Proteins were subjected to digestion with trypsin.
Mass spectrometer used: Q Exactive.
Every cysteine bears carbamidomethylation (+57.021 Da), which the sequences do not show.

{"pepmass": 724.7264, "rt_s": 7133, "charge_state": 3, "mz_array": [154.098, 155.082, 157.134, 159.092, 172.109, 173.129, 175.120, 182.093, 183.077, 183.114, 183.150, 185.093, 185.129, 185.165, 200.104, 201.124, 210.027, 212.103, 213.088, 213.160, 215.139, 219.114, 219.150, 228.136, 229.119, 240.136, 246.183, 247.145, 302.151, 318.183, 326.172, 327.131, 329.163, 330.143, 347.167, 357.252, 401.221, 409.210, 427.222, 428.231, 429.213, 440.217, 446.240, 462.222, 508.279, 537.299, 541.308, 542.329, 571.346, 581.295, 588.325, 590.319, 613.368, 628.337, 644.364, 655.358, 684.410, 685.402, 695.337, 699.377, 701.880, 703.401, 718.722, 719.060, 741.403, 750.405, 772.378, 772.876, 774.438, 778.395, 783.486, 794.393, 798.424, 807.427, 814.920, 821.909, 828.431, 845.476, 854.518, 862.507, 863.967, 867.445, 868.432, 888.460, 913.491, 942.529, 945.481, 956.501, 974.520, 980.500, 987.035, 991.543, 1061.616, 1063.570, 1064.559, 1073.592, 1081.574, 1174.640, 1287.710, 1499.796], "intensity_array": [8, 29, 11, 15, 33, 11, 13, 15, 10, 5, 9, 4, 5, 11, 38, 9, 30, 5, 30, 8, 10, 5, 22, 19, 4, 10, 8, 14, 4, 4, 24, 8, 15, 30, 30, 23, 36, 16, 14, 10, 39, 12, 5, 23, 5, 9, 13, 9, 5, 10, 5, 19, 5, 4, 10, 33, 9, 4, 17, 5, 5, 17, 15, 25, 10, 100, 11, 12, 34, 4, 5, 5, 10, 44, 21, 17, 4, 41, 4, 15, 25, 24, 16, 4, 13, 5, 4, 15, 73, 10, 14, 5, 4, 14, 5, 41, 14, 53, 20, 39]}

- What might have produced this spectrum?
  QAFVLNPDLTVEAALKDAEK, 99%

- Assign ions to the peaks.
  int. AL-CO 157.13
a2 172.11
int. TV-CO 173.13
b2-H2O 182.09
b2-NH3 183.08
int. TV-H2O 183.11
int. PD-CO 185.09
int. AL 185.13
int. VL-CO 185.17
b2 200.10
int. TV 201.12
int. NP 212.10
int. PD 213.09
int. VL 213.16
int. LT 215.14
int. AF 219.11
int. FV-CO 219.15
int. LN 228.14
int. DL 229.12
int. FV 247.15
int. AFV 318.18
int. PDL 326.17
int. NPD 327.13
b3-H2O 329.16
b3-NH3 330.14
b3 347.17
int. PDLT 427.22
b4-H2O 428.23
b4-NH3 429.21
int. LNPD 440.22
b4 446.24
y4 462.22
y10^2 537.30
b5-H2O 541.31
y5 590.32
y12^2 644.36
b6-H2O 655.36
y13^2 701.88
y6 703.40
parent-H2O^3 718.72
parent-H2O^3 13C 719.06
y14-H2O^2 741.40
y14^2 750.41
y7 774.44
y15-H2O^2 798.42
y15^2 807.43
y8 845.48
y16^2 863.97
b8-H2O 867.45
b8-NH3 868.43
b17^2 913.49
y9-H2O 956.50
y9 974.52
y18^2 987.04
y10 1073.59
b10-H2O 1081.57
y11 1174.64
y12 1287.71
y14 1499.80

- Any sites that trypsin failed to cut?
  1 (after K16).

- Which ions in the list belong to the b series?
  b2, b3, b4 and b17.

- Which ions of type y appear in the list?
  y4, y5, y6, y7, y8, y9, y10, y11, y12, y13, y14, y15, y16 and y18.

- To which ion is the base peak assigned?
  m/z 750.405 corresponds to y14^2, i.e. the last 14 residues (PDLTVEAALKDAEK), charge 2+.